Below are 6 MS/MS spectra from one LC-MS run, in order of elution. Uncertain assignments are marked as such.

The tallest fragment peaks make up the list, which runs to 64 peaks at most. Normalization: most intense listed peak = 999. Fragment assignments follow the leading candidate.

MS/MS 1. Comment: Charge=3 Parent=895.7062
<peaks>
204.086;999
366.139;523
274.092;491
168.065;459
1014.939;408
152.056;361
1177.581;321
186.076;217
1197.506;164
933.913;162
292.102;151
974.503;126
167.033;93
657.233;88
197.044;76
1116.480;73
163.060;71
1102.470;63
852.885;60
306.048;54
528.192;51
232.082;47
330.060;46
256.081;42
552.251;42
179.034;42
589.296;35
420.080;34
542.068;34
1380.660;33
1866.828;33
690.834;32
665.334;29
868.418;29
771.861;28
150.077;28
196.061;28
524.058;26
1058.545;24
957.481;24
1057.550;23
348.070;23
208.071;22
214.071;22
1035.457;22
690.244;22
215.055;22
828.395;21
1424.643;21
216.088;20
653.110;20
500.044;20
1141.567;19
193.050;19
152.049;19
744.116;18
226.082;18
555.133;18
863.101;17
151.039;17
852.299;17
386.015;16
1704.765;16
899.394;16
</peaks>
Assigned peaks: b(5) (552.251), b(6) +I (665.334), b(7) +Y (828.395), b(2)-NH3 (226.082), HexNAc-2H2O oxonium (168.065), HexNAc-H2O oxonium (186.076), HexNAc oxonium (204.086), NeuAc-H2O oxonium (274.092), NeuAc oxonium (292.102), HexHexNAc oxonium (366.139), Hex2HexNAc oxonium (528.192), Y1(2+) (589.296), HexHexNAcNeuAc oxonium (657.233), Y2(2+) (690.834), Y3(2+) (771.861), Y4(2+) (852.885), Y5(2+) (933.913), Y0 (974.503), Y1 (1177.581), Y2 (1380.660), Y4 (1704.765), Y5 (1866.828)
Candidates, best first:
1. N[Glycan:HexNAc3Hex5NeuAc1]QTHAIYK, 0.90

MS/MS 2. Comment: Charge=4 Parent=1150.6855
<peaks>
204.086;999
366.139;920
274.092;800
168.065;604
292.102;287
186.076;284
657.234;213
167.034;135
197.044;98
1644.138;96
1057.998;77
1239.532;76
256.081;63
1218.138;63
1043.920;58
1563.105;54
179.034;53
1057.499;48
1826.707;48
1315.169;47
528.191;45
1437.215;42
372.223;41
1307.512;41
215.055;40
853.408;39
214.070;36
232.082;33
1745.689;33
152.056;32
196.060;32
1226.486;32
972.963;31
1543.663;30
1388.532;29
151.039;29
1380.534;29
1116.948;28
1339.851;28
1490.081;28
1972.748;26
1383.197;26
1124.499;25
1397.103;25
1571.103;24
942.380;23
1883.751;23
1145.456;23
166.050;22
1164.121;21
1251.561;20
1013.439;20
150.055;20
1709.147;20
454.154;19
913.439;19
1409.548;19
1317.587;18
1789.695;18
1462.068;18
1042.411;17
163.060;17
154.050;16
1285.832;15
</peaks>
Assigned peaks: y(7) (853.408), y(8) +C[Carbamidomethyl] (1013.439), y(10) +PE (1239.532), y(15) (1826.707), HexNAc-2H2O oxonium (168.065), HexNAc-H2O oxonium (186.076), HexNAc oxonium (204.086), NeuAc-H2O oxonium (274.092), NeuAc oxonium (292.102), HexHexNAc oxonium (366.139), Hex2HexNAc oxonium (528.191), HexHexNAcNeuAc oxonium (657.234), Y0(2+) (942.380), Y1(2+) (1043.920), Y1+Fuc(2+) (1116.948), Y2(2+) (1145.456), Y3(2+) (1226.486), Y4(2+) (1307.512), Y5(2+) (1388.532), Y0 (1883.751)
Candidates, best first:
1. GPN[Glycan:HexNAc5Hex6Fuc1NeuAc2]C[Carbamidomethyl]SEPEC[Carbamidomethyl]PGNC[Carbamidomethyl]HLR, 0.90

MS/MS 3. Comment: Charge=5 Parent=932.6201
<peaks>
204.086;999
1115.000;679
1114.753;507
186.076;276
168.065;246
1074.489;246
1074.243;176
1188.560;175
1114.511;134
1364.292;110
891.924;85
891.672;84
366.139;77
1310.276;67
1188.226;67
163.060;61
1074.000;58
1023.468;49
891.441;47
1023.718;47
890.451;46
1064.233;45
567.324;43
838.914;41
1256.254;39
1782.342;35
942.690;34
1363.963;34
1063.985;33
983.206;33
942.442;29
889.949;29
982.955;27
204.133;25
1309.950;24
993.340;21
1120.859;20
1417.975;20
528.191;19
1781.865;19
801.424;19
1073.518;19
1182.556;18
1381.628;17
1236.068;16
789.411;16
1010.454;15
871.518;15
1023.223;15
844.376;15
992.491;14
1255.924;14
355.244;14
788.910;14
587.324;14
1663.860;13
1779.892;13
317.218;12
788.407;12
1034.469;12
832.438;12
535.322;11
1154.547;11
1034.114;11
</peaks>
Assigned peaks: y(2) +GK (204.133), y(3) +L (317.218), y(5) +AF (535.322), y(7) +HE (801.424), b(3) +VVR (355.244), b(5) +PD (567.324), b(15)(2+) (838.914), HexNAc-2H2O oxonium (168.065), HexNAc-H2O oxonium (186.076), HexNAc oxonium (204.086), HexHexNAc oxonium (366.139), Hex2HexNAc oxonium (528.191), Y4(4+) (1023.223), Y1(3+) (1188.226), Y2(3+) (1255.924), Y4(3+) (1363.963), Y5(3+) (1417.975), Y4(4+) isotope (1023.468), Y4(4+) 2nd isotope (1023.718), Y1(3+) isotope (1188.560), Y2(3+) isotope (1256.254), Y4(3+) isotope (1364.292)
Candidates, best first:
1. VVRPDSELGERPPEDN[Glycan:HexNAc4Hex3]QSFQYDHEAFLGK isolated at M+1, 0.90

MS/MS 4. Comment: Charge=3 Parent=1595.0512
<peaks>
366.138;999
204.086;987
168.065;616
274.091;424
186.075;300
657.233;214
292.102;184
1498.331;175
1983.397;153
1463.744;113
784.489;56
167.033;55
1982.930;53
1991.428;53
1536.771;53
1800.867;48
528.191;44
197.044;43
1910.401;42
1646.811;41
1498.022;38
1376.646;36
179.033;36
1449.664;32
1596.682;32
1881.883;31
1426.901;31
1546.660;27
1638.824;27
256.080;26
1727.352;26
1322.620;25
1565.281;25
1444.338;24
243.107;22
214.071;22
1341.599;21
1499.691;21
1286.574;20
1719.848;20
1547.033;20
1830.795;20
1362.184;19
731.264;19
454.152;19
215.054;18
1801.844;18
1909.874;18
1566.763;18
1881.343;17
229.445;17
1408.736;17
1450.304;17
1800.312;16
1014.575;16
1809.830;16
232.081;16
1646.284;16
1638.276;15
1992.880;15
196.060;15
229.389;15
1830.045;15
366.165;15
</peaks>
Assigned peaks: no ion series assigned
Candidates, best first: no reliable match

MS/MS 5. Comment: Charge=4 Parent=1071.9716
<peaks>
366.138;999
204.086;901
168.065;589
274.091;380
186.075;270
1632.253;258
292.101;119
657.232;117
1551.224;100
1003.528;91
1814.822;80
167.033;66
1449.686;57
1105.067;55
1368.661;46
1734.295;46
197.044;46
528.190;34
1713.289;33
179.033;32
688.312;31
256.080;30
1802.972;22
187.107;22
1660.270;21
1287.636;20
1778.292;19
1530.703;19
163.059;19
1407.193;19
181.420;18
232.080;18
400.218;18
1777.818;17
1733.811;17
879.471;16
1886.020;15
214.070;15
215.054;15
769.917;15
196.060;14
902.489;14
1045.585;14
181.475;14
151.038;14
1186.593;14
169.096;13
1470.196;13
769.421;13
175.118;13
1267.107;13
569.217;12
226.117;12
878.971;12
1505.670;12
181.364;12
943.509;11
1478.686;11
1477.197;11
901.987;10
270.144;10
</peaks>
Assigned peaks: no ion series assigned
Candidates, best first: no reliable match

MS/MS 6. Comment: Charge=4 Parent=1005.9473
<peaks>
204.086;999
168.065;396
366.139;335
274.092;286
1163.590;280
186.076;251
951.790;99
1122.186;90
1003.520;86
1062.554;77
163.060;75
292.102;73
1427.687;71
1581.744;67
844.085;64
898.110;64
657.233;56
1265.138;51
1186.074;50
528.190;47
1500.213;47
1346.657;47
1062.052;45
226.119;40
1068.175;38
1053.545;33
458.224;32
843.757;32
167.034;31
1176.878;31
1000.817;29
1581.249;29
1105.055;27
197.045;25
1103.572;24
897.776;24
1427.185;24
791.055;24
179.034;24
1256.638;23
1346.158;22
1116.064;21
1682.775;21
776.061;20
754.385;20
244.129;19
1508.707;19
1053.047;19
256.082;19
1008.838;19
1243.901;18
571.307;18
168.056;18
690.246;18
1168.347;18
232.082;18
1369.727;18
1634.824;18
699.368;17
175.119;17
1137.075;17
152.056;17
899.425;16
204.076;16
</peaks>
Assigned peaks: y(6) (754.385), b(4) (458.224), b(5) +L (571.307), b(6) +Q (699.368), b(11) (1256.638), b(12) +L (1369.727), b(14) +HQ (1634.824), y(2)-NH3 (244.129), y(17)-H2O(2+) (1003.520), HexNAc-2H2O oxonium (168.065), HexNAc-H2O oxonium (186.076), HexNAc oxonium (204.086), NeuAc-H2O oxonium (274.092), NeuAc oxonium (292.102), HexHexNAc oxonium (366.139), Hex2HexNAc oxonium (528.190), HexHexNAcNeuAc oxonium (657.233), Y1(3+) (776.061), Y2(3+) (843.757), Y3(3+) (897.776), Y4(3+) (951.790), Y0(2+) (1062.052), Y1(2+) (1163.590), Y2(2+) (1265.138), Y3(2+) (1346.158), Y4(2+) (1427.185), Y2(3+) isotope (844.085), Y3(3+) isotope (898.110), Y0(2+) isotope (1062.554), Y3(2+) isotope (1346.657), Y4(2+) isotope (1427.687)
Candidates, best first:
1. VDKDLQSLEDILHQVEN[Glycan:HexNAc4Hex4Fuc1NeuAc1]K, 0.90

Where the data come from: The enzyme used for digestion was trypsin. MS2 fragmentation method: HCD.